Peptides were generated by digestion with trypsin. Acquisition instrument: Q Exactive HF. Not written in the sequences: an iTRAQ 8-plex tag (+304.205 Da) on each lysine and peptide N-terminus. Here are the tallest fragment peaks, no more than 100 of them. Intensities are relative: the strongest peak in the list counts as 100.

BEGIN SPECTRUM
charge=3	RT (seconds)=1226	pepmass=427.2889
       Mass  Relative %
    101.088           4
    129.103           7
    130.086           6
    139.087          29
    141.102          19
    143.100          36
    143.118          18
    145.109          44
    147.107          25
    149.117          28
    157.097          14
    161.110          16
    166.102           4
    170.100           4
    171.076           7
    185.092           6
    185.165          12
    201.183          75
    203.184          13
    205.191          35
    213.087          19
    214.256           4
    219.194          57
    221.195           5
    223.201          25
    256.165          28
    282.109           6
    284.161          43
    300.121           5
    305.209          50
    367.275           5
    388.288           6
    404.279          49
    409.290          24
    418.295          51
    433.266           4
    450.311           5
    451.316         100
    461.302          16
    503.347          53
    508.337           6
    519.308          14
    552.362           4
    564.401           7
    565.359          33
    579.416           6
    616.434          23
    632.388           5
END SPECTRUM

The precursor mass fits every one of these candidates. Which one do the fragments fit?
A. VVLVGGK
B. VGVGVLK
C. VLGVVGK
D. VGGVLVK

Candidate A.

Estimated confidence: 98%
Explained peaks:
* 305.209 = cleaved tag
* 404.279 = b1
* 451.316 = y1
* 503.347 = b2
* 508.337 = y2
* 565.359 = y3
* 616.434 = b3